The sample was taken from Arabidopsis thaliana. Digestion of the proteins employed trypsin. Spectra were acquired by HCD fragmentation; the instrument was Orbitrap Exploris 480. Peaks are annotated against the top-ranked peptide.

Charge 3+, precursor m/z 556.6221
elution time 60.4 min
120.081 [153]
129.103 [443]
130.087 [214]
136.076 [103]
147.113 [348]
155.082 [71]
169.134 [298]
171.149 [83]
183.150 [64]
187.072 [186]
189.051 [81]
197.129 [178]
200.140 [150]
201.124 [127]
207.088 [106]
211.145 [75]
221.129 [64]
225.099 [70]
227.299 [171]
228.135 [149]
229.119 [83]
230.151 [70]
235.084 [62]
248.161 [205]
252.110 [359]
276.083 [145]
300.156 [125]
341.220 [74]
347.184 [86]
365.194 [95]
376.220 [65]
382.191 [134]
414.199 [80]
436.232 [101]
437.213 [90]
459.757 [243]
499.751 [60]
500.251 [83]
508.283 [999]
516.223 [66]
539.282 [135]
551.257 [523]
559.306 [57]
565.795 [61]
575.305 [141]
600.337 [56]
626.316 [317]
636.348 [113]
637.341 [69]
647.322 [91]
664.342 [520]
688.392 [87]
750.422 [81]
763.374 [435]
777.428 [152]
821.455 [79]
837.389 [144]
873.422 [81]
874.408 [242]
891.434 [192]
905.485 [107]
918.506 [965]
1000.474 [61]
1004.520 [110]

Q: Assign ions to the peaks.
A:
ion	m/z
y1 +K	147.113
y2 +T	248.161
y3 +Q	376.220
y4 +Y	539.282
y5 +S	626.316
y6 +H	763.374
y6++	382.191
y7 +Q	891.434
y8 +I	1004.520
y9++ +I	559.306
b2 +HN	252.110
b3 +L	365.194
b4 +A	436.232
b5 +D	551.257
b6 +I	664.342
b7 +I	777.428
b8 +Q	905.485
y1-H2O	129.103
y1-NH3	130.087
y2-H2O	230.151
y7-H2O	873.422
y7-NH3	874.408
y7-H2O++	437.213
b2-NH3	235.084
b3-H2O	347.184
b6-NH3	647.322
a6	636.348
internal AD	187.072
internal NL-CO	200.140
internal DI-CO	201.124
internal HS-H2O	207.088
internal HS	225.099
internal NL	228.135
internal DI	229.119
internal LAD	300.156
internal NLAD	414.199
internal QHSY	516.223
immonium Y	136.076

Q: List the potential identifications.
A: HNLADIIQHSYQTK
P(correct): 0.99
Other possibilities: none in contention

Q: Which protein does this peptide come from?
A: Sister chromatid cohesion protein PDS5 homolog A (PDS5A, B6EUB3), residues 933 to 946; it is shared, with other genes numbering 4.

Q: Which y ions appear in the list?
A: y1, y2, y3, y4, y5, y6, y7, y8 and y9.